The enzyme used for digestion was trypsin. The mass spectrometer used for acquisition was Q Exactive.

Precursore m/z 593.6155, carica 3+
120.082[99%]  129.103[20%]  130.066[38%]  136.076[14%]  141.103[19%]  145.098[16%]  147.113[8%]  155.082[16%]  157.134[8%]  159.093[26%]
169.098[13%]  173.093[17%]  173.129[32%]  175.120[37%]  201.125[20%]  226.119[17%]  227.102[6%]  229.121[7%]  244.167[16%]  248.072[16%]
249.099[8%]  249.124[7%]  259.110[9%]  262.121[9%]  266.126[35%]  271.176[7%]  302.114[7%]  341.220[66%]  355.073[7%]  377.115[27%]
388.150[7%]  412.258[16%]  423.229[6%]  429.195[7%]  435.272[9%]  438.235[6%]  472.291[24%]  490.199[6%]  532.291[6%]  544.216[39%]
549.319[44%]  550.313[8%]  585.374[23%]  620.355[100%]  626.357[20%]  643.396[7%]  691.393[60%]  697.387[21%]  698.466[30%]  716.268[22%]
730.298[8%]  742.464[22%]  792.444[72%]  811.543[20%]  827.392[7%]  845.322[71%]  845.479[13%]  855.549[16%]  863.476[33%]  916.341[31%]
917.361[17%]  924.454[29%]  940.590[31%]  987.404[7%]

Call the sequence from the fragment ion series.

Precursor (3+) at m/z 593.6155: neutral mass 1777.825 Da.

y series, read from the C-terminus, beginning at water plus a proton (19.018):
y1 175.120: +156.102 = R
y3 435.272: +260.152 = a gap that could be F + L/I
y4 549.319: +114.047 = N
y5 620.355: +71.036 = A
y6 691.393: +71.038 = A
y7 792.444: +101.051 = T
y8 863.476: +71.032 = A
Final y -> MH+: 915.36 = a gap, not read here

b-ion ladder, read starting at the N-terminus, from a single proton (1.007):
b2 266.126: +265.119 = a gap that could be H + Q
b3 429.195: +163.069 = Y
b4 544.216: +115.021 = D
b5 730.298: +186.082 = W
b6 845.322: +115.024 = D
b8 987.404: +142.082 = maybe A + A

The complement of y 863.476 lies 71.04 from b 845.322: A

Sequence with mass gaps: (265.119 Da)YDWDAATAAN(260.152 Da)R.

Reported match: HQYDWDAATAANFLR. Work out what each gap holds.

- HQ: calculated 265.117, observed 265.119
- FL: calculated 260.152, observed 260.152
The peptide's calculated mass is 1777.817 Da.

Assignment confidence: 99%
Matched peaks:
175.120 y1
435.272 y3
549.319 y4
620.355 y5
691.393 y6
792.444 y7
863.476 y8
266.126 b2
429.195 b3
544.216 b4
730.298 b5
845.322 b6
987.404 b8
271.176 y2-NH3
532.291 y4-NH3
845.479 y8-H2O
423.229 y8-H2O++
249.099 b2-NH3
145.098 internal-AT-CO
155.082 internal-AT-H2O
173.093 internal-AT
262.121 internal-NF
302.114 internal-DW
120.082 immonium F
136.076 immonium Y
159.093 immonium W